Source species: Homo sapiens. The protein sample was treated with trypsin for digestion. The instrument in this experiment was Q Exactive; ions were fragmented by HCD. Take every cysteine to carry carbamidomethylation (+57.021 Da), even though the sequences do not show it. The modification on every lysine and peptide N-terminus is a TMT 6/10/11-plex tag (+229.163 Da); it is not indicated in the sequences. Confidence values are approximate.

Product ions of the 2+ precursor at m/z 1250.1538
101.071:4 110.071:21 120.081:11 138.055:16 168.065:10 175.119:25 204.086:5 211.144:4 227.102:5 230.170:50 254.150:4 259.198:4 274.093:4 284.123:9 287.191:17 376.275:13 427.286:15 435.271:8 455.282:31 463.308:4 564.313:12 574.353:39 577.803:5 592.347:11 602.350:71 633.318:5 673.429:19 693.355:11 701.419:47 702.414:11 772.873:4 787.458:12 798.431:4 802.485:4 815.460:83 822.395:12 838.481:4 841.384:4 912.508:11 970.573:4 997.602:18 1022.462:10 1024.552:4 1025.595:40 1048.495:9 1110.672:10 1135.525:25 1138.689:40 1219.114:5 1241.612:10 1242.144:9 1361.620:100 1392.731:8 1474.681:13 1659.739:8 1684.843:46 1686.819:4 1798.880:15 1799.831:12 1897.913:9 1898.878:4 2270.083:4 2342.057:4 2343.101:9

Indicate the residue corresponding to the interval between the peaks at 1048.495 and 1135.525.
Subtraction gives 87.030, which matches the residue mass of serine (S) (87.032).

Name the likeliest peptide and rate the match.
GPAFVNPLIPESPEEEELFR
Chance of being right: 99%
Lower-ranked matches: -

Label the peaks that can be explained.
y11 at 1361.620 | b6 at 815.460 | b4 at 602.350 | intact tag at 230.170 | b5 at 701.419 | y14 at 1684.843 | b9 at 1138.689 | b8 at 1025.595 | a4 at 574.353 | b3 at 455.282 | y9 at 1135.525 | y1 at 175.119 | a8 at 997.602 | b1 at 287.191 | y15 at 1798.880 | a3 at 427.286 | y6 at 822.395 | y4 at 564.313 | F immonium at 120.081 | b7 at 912.508 | y5 at 693.355 | y8 at 1048.495 | y3 at 435.271 | internal-PE at 227.102 | internal-PL at 211.144 | b6-NH3 at 798.431 | a1 at 259.198

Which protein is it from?
Acyl-coenzyme A thioesterase 9, mitochondrial (ACOT9, Q9Y305), residues 212 to 231.

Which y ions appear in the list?
y1, y3, y4, y5, y6, y8, y9, y11, y14 and y15.

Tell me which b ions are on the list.
b1, b3, b4, b5, b6, b7, b8 and b9.

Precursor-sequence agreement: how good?
Computed m/z 1250.1521, giving +1.4 ppm error.